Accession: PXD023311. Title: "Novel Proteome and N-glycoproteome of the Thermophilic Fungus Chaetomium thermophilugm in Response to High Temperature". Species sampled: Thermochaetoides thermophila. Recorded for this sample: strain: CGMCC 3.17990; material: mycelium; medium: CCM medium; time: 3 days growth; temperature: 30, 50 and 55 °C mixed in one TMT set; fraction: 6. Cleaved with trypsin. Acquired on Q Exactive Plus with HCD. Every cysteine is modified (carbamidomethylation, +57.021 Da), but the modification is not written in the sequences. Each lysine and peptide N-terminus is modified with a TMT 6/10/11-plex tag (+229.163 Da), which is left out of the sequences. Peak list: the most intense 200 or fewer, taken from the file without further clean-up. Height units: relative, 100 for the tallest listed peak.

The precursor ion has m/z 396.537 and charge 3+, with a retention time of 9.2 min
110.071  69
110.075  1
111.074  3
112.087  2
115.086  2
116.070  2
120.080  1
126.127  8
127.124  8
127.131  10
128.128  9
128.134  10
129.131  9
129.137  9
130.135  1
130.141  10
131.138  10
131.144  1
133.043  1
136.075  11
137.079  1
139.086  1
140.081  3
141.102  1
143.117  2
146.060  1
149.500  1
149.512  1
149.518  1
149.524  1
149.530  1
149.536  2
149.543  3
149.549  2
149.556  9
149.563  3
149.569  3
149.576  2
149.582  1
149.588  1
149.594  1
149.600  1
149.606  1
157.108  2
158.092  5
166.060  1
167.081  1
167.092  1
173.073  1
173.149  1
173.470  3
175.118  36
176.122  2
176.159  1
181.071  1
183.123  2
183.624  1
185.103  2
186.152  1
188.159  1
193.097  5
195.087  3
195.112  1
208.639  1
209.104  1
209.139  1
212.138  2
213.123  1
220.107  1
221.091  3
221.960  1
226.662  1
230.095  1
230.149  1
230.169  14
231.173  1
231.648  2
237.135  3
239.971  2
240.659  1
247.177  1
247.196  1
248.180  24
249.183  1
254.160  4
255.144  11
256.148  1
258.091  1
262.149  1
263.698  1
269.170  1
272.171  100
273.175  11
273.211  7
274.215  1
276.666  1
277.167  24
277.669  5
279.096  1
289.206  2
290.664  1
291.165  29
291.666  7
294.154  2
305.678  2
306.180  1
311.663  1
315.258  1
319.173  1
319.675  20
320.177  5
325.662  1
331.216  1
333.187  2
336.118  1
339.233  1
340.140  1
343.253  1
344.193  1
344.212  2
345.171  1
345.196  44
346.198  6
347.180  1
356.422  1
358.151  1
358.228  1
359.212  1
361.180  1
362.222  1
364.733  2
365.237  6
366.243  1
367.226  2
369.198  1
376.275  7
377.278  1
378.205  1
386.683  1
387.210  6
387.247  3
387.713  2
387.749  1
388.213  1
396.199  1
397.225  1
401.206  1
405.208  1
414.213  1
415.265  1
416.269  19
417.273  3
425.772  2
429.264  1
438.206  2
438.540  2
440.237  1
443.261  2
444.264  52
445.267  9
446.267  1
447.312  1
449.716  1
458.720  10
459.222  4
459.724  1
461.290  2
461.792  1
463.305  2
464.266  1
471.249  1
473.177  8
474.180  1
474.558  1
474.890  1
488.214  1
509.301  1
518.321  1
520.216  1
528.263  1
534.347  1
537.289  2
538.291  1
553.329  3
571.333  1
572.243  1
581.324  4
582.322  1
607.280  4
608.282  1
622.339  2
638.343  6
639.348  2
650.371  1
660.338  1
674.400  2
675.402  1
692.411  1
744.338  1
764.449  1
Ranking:
* DVHGYDPR, high, 95%
Calculated mass: 1186.5934 Da
Backbone bonds with an ion: 7 of 7
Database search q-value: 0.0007
Residues whose order the peaks leave open: none
Annotation: y1 (175.118) | y2 (272.171) | y5 (607.280) | y6 (744.338) | b1 (345.196) | b2 (444.264) | b3 (581.324) | b3++ (291.165) | b4 (638.343) | b4++ (319.675) | b5++ (401.206) | b6++ (458.720) | y1-H2O (157.108) | y1-NH3 (158.092) | y2-H2O (254.160) | y2-NH3 (255.144) | b6-H2O++ (449.716) | a2 (416.269) | a3 (553.329) | HG-CO internal (167.092) | GY-CO internal (193.097) | HG internal (195.087) | VH-CO internal (209.139) | GY internal (221.091) | VH internal (237.135) | YD internal (279.096) | VHG internal (294.154) | GYD internal (336.118) | HGY internal (358.151) | HGYD internal (473.177) | Imm-H (110.071) | Imm-R-NH3 (112.087) | Imm-Y (136.075) | cleaved tag (230.169) | reporter (126.127) | reporter (127.124) | reporter (127.131) | reporter (128.128) | reporter (128.134) | reporter (129.131) | reporter (129.137) | reporter (130.135) | reporter (130.141) | reporter (131.138) | reporter (131.144) | Imm-H 13C (111.074) | Imm-Y 13C (137.079) | y1 13C (176.122) | cleaved tag 13C (231.173) | y2-NH3 13C (256.148) | y2 13C (273.175) | b3++ 13C (291.666) | b4++ 13C (320.177) | b1 13C (346.198) | a2 13C (417.273) | b2 13C (445.267) | b2 13C2 (446.267) | b6++ 13C (459.222) | b6++ 13C2 (459.724) | HGYD internal 13C (474.180) | b3 13C (582.322) | y5 13C (608.282) | b4 13C (639.348)